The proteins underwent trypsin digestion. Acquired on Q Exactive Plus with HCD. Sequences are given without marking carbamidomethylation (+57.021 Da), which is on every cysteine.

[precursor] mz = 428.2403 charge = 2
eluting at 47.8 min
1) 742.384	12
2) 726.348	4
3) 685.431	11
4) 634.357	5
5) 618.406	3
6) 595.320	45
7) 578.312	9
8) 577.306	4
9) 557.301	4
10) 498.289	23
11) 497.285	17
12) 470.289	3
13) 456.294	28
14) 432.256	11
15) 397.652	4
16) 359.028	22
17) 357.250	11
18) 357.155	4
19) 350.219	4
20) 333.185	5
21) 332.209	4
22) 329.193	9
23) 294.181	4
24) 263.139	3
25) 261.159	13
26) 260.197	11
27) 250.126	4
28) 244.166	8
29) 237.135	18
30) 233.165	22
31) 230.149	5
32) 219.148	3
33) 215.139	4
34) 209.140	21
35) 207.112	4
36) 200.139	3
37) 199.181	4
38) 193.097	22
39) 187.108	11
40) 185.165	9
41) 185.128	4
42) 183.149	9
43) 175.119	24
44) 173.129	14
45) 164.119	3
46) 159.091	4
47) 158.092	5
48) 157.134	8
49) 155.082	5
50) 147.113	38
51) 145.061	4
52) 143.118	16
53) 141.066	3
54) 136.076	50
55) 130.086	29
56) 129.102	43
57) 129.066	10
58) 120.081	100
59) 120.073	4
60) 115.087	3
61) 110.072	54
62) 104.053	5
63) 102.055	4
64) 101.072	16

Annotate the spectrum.
y1	175.119
y3	333.185
y4	432.256
y5	595.320
y6	742.384
b2	261.159
y1-NH3	158.092
y5-H2O	577.306
a2	233.165
Imm-F	120.081
Imm-Y	136.076

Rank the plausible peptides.
LFYVASR
Confidence in the match: almost certain, 98%
Close rivals: none

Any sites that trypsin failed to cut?
Count: 0.

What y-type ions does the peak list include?
y1, y3, y4, y5 and y6.